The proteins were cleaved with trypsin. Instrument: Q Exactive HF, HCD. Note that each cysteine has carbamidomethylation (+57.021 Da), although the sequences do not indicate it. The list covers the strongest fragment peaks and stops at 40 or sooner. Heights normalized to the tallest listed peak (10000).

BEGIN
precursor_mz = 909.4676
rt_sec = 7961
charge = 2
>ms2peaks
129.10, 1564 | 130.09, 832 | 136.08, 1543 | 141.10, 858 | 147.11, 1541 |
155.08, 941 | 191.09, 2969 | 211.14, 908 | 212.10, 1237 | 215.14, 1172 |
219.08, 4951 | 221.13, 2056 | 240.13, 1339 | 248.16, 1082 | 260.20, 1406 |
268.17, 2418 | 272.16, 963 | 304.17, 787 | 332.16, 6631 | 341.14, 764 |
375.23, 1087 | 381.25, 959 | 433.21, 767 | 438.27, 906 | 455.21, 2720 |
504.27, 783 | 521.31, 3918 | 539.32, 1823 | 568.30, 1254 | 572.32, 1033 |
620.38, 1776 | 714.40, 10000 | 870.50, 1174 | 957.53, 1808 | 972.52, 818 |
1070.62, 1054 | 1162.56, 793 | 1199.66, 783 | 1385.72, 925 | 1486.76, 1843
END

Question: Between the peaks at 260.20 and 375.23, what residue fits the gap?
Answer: gap=115.03; residue=aspartate (D); residue mass=115.03

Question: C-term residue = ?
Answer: Lysine, written K.

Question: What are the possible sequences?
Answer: M[Oxidation]AITGEELSGVPLEDLK
Probability: 0.99

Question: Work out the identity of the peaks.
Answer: 129.10: y1-H2O, 130.09: y1-NH3, 147.11: y1, 155.08: b2-CH4SO, 191.09: a2, 211.14: int PL, 215.14: int IT, 219.08: b2, 260.20: y2, 268.17: b3-CH4SO, 304.17: a3, 332.16: b3, 375.23: y3, 433.21: b4, 455.21: int PLED, 504.27: y4, 568.30: int PLEDL, 714.40: y6, 870.50: y8, 957.53: y9, 1070.62: y10, 1199.66: y11, 1385.72: y13, 1486.76: y14

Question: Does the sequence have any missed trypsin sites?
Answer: Count: 0.

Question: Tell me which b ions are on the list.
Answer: b2, b3 and b4.

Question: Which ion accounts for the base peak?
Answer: m/z 714.40 corresponds to y6, i.e. the last 6 residues (PLEDLK), charge 1+.